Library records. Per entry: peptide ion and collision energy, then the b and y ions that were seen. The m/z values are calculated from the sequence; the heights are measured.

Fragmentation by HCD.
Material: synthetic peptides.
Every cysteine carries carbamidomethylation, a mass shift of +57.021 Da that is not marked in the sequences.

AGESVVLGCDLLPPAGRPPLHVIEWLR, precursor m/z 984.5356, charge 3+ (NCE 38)
129.066 105 b2
175.119 421 y1
258.108 121 b3
288.203 54 y2
345.140 143 b4
444.209 165 b5
474.282 245 y3
543.277 90 b6
630.367 36 y10++
736.928 37 y12++
820.973 94 y14++
869.499 999 y15++
926.041 170 y16++
952.536 62 y7
982.583 403 y17++
1040.097 93 y18++
1120.112 77 y19++
1148.623 509 y20++
1205.165 307 y21++
1254.699 253 y22++
1259.726 352 y10
1304.233 52 y23++
1347.749 612 y24++
1737.991 41 y15

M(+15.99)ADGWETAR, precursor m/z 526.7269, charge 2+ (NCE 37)
175.119 283 y1
219.080 234 b2
246.156 128 y2
334.107 79 b3
347.204 399 y3
391.128 29 b4
476.246 600 y4
662.326 205 y5
719.347 999 y6
834.374 679 y7
905.411 266 y8

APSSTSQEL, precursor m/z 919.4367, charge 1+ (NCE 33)
132.102 426 y1
169.097 999 b2
256.129 964 b3
261.145 219 y2
343.161 685 b4
389.203 246 y3
444.209 666 b5
476.235 145 y4
531.241 398 b6
577.283 154 y5
659.299 742 b7
788.342 803 b8
848.400 593 y8

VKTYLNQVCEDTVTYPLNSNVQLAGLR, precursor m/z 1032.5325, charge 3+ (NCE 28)
175.119 38 y1
228.171 35 b2
288.203 13 y2
329.218 11 b3
345.224 94 y3
416.262 86 y4
492.282 16 b4
529.346 69 y5
605.366 34 b5
641.367 400 y12++
657.404 142 y6
675.822 20 b11++
719.409 24 b6
722.899 145 y13++
726.345 60 b12++
756.473 57 y7
775.880 22 b13++
826.403 56 b14++
847.467 48 b7
870.516 58 y8
907.935 8 b15++
946.536 82 b8
956.461 10 b16++
957.548 151 y9
995.516 8 y18++
1071.591 208 y10
1106.566 18 b9
1184.675 95 y11
1235.609 31 b10
1281.727 999 y12
1350.636 32 b11
1444.791 103 y13
1451.683 40 b12
1545.838 123 y14
1550.752 38 b13
1651.800 30 b14
1814.863 39 b15

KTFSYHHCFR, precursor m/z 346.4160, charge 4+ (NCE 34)
175.119 999 y1
241.613 34 y3++
310.142 280 y4++
322.187 191 y2
378.672 563 y5++
460.203 66 y6++
482.218 449 y3
503.719 246 y7++
577.253 72 y8++
619.277 772 y4
756.336 133 y5

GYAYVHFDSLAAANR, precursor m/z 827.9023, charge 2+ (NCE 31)
175.119 153 y1
221.092 221 b2
292.129 579 b3
360.199 58 y3
431.236 55 y4
455.193 133 b4
502.273 117 y5
551.275 638 y10++
554.261 79 b5
600.810 65 y11++
615.357 58 y6
682.341 130 y12++
691.320 88 b6
702.389 426 y7
717.860 132 y13++
817.416 437 y8
838.388 40 b7
953.415 51 b8
964.485 919 y9
1101.544 999 y10
1200.612 305 y11
1363.675 84 y12